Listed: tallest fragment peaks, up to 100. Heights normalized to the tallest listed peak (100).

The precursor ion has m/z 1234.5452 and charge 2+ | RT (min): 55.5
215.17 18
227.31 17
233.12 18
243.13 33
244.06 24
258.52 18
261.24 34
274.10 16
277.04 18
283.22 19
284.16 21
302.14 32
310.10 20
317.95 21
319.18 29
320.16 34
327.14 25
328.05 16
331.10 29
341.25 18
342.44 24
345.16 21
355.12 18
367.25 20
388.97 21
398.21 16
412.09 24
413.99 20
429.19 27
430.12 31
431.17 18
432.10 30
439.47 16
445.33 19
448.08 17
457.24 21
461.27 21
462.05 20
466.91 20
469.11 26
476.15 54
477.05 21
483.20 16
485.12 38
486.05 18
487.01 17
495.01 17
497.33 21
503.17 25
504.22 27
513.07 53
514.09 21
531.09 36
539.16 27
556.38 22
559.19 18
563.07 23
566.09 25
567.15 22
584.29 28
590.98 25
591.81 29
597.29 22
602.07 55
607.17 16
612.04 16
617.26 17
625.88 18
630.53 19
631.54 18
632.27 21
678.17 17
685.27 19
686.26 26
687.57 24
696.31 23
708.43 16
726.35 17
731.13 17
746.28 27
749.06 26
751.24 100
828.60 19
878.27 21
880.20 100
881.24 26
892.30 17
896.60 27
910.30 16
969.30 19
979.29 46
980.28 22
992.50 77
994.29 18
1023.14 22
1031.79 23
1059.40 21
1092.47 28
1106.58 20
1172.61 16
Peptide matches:
1) VSDQTAFFYMGELVEC[+57.0215]DNTNK	99%
PTMs: carbamidomethylation on C16 | Formula: C106H158N26O38S2 | Calculated mass: 2467.0672 Da | Error: +3.5 ppm | Share of listed intensity explained: 34% | Backbone bonds with an ion: 11 of 20 | Observed mass: 2467.076 Da | Residues whose order the peaks leave open: V1-D3, F7-Y9, M10-E12, C16-D17, N18-T19, N20-K21
Assignments:
- 243.13: y2-H2O
- 261.24: y2
- 274.10: a3
- 284.16: b3-H2O
- 302.14: b3
- 345.16: y3-NH3
- 412.09: b4-H2O
- 430.12: b4
- 476.15: y4
- 477.05: y4 iso1
- 503.17: a5
- 513.07: b5-H2O
- 531.09: b5
- 584.29: b6-H2O
- 602.07: b6
- 751.24: y6
- 878.27: b8-H2O
- 880.20: y7
- 881.24: y7 iso1
- 979.29: y8
- 980.28: y8 iso1
- 1059.40: b9
- 1092.47: y9

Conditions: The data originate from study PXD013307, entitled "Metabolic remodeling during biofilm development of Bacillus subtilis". Sample species: Bacillus subtilis subsp. subtilis NCIB 3610 = ATCC 6051 = DSM 10. Digestion enzyme: trypsin. Fragmentation: HCD. Low-resolution MS/MS; allow 0.5 m/z on fragment masses.